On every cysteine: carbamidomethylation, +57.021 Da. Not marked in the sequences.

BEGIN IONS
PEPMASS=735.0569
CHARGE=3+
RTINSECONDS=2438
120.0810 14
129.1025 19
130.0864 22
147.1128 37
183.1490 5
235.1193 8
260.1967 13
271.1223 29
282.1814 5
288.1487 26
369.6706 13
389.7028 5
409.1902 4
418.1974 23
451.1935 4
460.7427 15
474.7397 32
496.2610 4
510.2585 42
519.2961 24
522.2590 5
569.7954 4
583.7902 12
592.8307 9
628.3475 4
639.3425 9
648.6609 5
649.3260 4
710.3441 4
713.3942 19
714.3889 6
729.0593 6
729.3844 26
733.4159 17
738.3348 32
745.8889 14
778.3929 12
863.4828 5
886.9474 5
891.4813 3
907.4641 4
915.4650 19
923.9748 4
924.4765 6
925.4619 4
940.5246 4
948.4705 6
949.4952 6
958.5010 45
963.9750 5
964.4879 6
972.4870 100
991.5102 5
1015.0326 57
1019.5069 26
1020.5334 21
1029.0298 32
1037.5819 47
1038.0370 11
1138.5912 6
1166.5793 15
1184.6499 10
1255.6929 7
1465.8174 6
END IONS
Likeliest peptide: MRPHSEPLAFPARPGGAGNIK
Confidence: 0.99
Theoretical neutral mass: 2202.1480 Da; Protein: Heat shock protein beta-7 (HSPB7, Q9UBY9); Protein positions: 56-76; Taxon: Homo sapiens; Precursor neutral mass: 2202.149 Da
Assignments: 120.0810: Imm-F, 129.1025: y1-18, 130.0864: y1-17, 147.1128: y1, 235.1193: internal PH, 260.1967: y2, 271.1223: b2-17, 282.1814: internal PLA, 288.1487: b2, 369.6706: b6^2, 409.1902: b7-18^2, 418.1974: b7^2, 451.1935: internal PHSE, 474.7397: b8^2, 510.2585: b9^2, 519.2961: y11^2, 522.2590: b4, 583.7902: b10^2, 592.8307: y12^2, 628.3475: y13^2, 639.3425: y19^3, 710.3441: a6, 713.3942: y8, 729.0593: precursor-18^3, 729.3844: precursor-17^3, 733.4159: y15^2, 738.3348: b6, 745.8889: b13^2, 886.9474: b17^2, 915.4650: b18^2, 940.5246: y10, 948.4705: b8, 949.4952: y19-18^2, 958.5010: y19^2, 963.9750: b19-17^2, 972.4870: b19^2, 991.5102: a9, 1019.5069: b9, 1029.0298: b20^2, 1037.5819: y11, 1166.5793: b10, 1184.6499: y12, 1255.6929: y13, 1465.8174: y15

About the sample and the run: The sample was sourced from Homo sapiens. MS/MS fragmentation: HCD.